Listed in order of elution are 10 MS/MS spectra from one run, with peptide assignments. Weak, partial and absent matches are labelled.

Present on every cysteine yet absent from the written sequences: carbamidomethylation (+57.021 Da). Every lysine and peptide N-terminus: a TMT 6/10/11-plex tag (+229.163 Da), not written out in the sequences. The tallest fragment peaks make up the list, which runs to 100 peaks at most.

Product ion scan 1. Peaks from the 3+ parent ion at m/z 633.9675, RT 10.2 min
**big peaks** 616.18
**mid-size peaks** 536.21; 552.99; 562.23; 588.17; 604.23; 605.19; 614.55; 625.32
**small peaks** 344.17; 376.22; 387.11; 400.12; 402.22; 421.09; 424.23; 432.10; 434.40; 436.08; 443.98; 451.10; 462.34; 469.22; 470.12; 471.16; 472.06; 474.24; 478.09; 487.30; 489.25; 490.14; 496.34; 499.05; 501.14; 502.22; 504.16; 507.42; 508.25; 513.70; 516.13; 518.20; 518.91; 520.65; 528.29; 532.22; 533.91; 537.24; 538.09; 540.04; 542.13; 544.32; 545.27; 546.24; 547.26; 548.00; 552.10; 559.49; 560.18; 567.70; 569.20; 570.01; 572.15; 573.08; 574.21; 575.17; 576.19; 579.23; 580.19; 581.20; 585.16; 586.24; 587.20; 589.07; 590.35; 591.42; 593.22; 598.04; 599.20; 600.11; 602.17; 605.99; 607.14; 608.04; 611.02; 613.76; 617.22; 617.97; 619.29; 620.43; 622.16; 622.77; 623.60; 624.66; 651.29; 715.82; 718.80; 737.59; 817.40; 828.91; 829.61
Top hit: unassigned

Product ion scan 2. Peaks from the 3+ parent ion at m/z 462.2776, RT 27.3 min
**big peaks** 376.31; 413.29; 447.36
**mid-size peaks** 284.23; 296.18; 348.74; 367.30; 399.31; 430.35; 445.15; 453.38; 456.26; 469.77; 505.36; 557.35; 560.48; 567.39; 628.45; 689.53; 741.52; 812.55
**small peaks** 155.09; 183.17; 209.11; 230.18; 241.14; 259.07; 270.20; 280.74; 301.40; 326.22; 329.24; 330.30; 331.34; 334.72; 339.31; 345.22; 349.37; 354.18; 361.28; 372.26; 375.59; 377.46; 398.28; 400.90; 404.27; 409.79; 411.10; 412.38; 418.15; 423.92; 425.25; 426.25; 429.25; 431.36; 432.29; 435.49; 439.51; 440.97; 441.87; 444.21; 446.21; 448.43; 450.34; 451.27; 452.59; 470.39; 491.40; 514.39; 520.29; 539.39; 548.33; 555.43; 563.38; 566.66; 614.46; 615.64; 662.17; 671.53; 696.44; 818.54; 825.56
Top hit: TVHEELAK
Confidence in the match: 90%
Annotated peaks: 413.29 -> b5++ | 447.36 -> y2 | 376.31 -> y1 | 560.48 -> y3 | 348.74 -> b4++ | 456.26 -> prec-H2O+++ | 567.39 -> b3 | 284.23 -> b3++ | 430.35 -> b2 | 505.36 -> b7++ | 689.53 -> y4 | 696.44 -> b4 | 818.54 -> y5 | 409.79 -> y5++ | 404.27 -> b5-H2O++ | 280.74 -> y3++ | 539.39 -> a3 | 412.38 -> b2-H2O | 431.36 -> b2 13C | 448.43 -> y2 13C | 377.46 -> y1 13C

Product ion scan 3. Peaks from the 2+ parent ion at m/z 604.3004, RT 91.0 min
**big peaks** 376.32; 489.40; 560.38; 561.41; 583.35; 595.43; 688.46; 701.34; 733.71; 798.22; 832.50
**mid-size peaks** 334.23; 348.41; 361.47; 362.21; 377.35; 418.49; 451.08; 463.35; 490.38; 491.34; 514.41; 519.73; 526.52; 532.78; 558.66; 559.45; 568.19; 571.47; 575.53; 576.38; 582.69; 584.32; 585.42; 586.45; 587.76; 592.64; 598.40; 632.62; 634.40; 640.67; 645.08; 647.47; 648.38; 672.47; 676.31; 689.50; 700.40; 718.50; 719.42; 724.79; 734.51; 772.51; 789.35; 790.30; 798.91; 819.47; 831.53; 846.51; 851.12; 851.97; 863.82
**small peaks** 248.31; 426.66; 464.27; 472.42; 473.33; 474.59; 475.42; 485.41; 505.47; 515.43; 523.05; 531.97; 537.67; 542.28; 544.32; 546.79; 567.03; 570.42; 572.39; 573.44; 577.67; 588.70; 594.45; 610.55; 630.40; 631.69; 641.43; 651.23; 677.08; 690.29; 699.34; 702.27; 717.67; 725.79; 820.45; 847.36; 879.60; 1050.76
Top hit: M[Oxidation]GAAAAEADR
Confidence in the match: 45%
Annotated peaks: 595.43 -> prec-H2O++ | 561.41 -> y5 | 490.38 -> y4 | 718.50 -> b6 | 647.47 -> b5 | 576.38 -> b4 | 377.35 -> b1 | 700.40 -> b6-H2O | 831.53 -> y9 | 491.34 -> y4 13C | 544.32 -> y5-NH3 | 472.42 -> y4-H2O | 505.47 -> b3

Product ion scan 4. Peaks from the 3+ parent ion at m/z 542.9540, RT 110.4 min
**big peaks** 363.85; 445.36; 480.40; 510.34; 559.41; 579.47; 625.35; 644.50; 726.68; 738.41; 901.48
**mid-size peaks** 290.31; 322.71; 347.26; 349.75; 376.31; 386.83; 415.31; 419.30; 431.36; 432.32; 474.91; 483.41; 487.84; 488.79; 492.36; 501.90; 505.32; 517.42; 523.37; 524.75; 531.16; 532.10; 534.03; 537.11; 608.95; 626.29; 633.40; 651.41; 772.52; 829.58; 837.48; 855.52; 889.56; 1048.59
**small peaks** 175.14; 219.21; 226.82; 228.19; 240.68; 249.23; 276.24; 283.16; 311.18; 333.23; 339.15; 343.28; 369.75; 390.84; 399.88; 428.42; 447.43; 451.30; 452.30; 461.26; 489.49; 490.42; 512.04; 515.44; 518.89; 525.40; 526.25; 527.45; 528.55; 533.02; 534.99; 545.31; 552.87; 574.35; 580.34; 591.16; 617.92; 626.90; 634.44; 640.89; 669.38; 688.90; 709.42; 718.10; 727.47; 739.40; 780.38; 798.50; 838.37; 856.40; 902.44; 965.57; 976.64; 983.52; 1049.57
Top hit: GNSRMNSAGM[Oxidation]K
Confidence in the match: 65%
Annotated peaks: 445.36 -> b6++ | 738.41 -> y5 | 644.50 -> b4 | 488.79 -> b7++ | 483.41 -> y7-H2O++ | 322.71 -> b4++ | 492.36 -> y7++ | 524.75 -> b8++ | 651.41 -> y4 | 523.37 -> y2 | 376.31 -> y1 | 505.32 -> y2-H2O | 537.11 -> prec-H2O+++ | 889.56 -> b6 | 633.40 -> y4-H2O | 739.40 -> y5 13C | 369.75 -> y5++ | 552.87 -> b9++ | 983.52 -> y7

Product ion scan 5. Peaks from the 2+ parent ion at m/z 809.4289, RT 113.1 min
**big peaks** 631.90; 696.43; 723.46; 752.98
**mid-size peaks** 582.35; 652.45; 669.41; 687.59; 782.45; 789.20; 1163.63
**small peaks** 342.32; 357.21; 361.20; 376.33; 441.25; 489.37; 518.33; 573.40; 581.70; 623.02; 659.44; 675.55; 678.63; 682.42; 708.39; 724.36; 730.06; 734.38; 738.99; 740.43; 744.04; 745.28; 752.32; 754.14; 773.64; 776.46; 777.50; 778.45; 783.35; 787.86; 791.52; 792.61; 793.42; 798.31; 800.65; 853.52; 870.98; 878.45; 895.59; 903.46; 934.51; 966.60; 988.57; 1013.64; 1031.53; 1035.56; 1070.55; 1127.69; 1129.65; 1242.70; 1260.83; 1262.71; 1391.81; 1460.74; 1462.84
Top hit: unidentified

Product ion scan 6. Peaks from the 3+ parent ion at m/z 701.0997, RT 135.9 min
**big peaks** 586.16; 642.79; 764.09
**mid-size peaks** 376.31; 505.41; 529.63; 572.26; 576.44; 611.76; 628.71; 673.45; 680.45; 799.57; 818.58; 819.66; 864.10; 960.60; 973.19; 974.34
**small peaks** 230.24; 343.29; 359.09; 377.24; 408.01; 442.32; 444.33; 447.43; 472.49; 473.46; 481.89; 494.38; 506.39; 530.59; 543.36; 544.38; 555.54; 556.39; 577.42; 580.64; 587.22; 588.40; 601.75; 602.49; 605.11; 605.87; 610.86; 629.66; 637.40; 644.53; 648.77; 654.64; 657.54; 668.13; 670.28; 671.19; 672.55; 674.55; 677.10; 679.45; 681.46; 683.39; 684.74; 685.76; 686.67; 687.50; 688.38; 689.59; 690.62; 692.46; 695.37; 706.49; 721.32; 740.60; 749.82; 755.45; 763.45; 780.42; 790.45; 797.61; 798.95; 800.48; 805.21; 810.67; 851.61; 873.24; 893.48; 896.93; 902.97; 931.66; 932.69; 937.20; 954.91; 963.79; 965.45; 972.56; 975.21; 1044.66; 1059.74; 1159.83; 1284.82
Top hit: QKVENLLLEAEK
Confidence in the match: 90%
Annotated peaks: 642.79 -> b7++ | 586.16 -> b6++ | 576.44 -> y3 | 818.58 -> y5 | 529.63 -> b5++ | 505.41 -> y2 | 376.31 -> y1 | 577.42 -> y3 13C | 506.39 -> y2 13C | 931.66 -> y6 | 377.24 -> y1 13C | 797.61 -> b3-NH3

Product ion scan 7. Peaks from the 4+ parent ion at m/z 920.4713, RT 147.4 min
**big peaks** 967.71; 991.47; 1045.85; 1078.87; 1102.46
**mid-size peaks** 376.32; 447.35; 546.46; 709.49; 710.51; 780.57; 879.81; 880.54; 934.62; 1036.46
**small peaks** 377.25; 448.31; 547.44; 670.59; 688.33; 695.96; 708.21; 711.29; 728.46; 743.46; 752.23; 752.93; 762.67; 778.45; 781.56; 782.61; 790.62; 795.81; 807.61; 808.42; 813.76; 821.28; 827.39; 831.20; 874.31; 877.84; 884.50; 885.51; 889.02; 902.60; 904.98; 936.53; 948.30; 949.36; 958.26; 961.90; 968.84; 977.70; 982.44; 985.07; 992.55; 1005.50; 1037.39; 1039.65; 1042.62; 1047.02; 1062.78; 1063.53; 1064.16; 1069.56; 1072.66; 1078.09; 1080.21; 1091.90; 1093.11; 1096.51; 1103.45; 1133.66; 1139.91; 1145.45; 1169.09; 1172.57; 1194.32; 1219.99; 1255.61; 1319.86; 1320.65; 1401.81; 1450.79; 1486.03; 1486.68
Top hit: QIIANHHMQSISFASGGDPDTAEYVAYVAK
Confidence in the match: 90%
Annotated peaks: 1045.85 -> y18++ | 967.71 -> b16-H2O++ | 447.35 -> y2 | 376.32 -> y1 | 546.46 -> y3 | 709.49 -> y4 | 879.81 -> b23+++ or y6 | 1036.46 -> y18-H2O++ | 780.57 -> y5 | 710.51 -> y4 13C | 1062.78 -> b18++ | 781.56 -> y5 13C | 547.44 -> y3 13C | 1080.21 -> y19-H2O++ | 448.31 -> y2 13C | 377.25 -> y1 13C

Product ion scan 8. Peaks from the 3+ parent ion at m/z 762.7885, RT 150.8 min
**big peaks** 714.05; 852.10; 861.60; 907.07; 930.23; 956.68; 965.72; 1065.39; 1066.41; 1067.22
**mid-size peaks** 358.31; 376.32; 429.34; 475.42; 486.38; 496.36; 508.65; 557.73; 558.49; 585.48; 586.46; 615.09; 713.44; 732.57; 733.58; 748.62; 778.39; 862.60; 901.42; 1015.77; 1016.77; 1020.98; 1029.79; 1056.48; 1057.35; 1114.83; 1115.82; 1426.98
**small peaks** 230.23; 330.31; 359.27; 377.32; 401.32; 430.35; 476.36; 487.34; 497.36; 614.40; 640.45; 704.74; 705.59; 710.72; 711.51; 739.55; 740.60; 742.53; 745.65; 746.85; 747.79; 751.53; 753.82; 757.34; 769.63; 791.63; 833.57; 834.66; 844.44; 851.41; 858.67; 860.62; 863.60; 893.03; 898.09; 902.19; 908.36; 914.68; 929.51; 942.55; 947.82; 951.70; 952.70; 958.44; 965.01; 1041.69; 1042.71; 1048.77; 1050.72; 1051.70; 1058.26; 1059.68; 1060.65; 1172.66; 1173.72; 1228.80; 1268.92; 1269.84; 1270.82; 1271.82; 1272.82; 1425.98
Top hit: KNSAAELGSGRAGVGPK
Confidence in the match: 55%
Annotated peaks: 376.32 -> y1 | 557.73 -> y10++ | 358.31 -> y1-H2O | 1114.83 -> y10 | 614.40 -> y11++ | 377.32 -> y1 13C | 1059.68 -> b6 | 1041.69 -> b6-H2O | 1172.66 -> b7

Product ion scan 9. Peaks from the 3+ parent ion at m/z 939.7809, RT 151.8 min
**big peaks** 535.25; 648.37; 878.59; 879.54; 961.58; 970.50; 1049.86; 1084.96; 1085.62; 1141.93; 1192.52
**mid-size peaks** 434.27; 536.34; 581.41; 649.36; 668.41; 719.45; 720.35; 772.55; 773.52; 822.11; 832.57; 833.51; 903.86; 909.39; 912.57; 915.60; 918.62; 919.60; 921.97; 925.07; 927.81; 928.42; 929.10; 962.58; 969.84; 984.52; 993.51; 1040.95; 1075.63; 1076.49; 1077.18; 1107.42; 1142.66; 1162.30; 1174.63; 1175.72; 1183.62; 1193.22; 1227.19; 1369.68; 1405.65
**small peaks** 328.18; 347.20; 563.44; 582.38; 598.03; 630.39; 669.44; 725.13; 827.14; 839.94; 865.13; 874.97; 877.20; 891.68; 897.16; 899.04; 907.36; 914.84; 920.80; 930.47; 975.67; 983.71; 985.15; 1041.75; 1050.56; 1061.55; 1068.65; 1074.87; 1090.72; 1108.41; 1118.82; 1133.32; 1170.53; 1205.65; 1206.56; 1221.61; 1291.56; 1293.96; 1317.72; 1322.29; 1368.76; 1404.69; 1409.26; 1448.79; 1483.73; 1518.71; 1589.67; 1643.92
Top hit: no confident match

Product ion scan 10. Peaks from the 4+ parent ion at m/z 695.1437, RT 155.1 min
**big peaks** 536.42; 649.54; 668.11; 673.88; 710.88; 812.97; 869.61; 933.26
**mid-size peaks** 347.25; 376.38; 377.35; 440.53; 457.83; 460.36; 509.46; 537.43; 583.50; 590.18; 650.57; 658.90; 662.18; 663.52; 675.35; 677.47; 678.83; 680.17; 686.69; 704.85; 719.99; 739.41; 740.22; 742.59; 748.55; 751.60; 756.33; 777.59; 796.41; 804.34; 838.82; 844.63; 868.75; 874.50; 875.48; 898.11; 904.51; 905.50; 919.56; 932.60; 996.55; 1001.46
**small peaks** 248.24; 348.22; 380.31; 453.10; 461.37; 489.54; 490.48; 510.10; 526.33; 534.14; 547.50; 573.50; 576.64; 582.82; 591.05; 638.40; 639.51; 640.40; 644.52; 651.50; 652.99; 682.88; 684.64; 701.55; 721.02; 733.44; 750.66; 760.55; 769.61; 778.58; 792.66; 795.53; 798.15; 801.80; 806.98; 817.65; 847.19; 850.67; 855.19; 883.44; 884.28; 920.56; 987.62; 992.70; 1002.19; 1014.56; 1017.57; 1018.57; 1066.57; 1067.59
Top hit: no peptide assigned

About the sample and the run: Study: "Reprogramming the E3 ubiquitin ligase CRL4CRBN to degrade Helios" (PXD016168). The sample was taken from Homo sapiens. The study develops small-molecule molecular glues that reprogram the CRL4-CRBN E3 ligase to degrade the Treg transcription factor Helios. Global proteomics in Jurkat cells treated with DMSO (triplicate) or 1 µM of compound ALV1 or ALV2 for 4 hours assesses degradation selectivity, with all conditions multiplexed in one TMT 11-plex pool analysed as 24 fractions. Experimental condition: run type: fraction series; strain: Jurkat; material: cells; health: T-cell acute lymphoblastic leukemia cell line; time: 4 hours; tmt channels: vehicle (DMSO) x3, ALV1 1 µM, ALV2 1 µM; fraction: 17. Proteins were proteolysed with trypsin. Precursors were fragmented using CID; instrument: Orbitrap Fusion Lumos. Expect fragment mass errors of up to 0.5 m/z.